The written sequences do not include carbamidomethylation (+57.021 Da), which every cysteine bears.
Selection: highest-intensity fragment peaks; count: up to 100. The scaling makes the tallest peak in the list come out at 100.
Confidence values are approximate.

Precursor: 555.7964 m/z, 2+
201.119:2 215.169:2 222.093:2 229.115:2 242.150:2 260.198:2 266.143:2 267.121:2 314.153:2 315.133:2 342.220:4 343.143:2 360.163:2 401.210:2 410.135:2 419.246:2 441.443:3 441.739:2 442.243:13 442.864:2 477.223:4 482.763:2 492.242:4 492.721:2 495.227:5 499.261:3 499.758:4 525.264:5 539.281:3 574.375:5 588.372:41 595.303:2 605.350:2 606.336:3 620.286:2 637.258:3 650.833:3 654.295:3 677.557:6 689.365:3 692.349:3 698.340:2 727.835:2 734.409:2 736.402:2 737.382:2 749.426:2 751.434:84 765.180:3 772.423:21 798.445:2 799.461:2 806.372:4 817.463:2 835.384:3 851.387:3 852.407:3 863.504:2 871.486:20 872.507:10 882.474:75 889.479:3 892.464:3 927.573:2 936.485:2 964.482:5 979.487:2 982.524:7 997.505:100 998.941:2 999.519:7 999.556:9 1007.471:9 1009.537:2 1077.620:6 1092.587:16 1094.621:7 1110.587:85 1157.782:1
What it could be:
  LDMYNK[hydroxyisobutyryl]LK: 90%
PTMs: hydroxyisobutyrylation on K6
Elemental formula: C50H83N11O15S
Monoisotopic mass: 1109.5791 Da
Precursor mass error: -0.8 ppm
Backbone bonds with an ion: 7 of 7
Protein match: Threonine--tRNA ligase 1, cytoplasmic (Tars1, Q9D0R2)
Residues: 57-64
Organism: Mus musculus
Measured neutral mass: 1109.578 Da
Residues whose order the peaks leave open: none
Ion assignments: 260.198 [y2]; 588.372 [y4]; 751.434 [y5]; 882.474 [y6]; 441.739 [y6^2]; 997.505 [y7]; 499.261 [y7^2]; 229.115 [b2]; 360.163 [b3]; 637.258 [b5]; 851.387 [b6]; 964.482 [b7]; 734.409 [y5-17]; 979.487 [y7-18]; 936.485 [a7]; 1110.587 [precursor]; 410.135 [internal DMY]; 492.242 [internal YNK[hydroxyisobutyryl]]

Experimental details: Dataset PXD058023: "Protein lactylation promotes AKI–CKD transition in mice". The sample was sourced from Mus musculus. Sample conditions: material: kidney. Protease: trypsin. Spectra were acquired on timsTOF Pro. Fragment peaks have been charge-reduced to 1+ wherever their charge could be determined.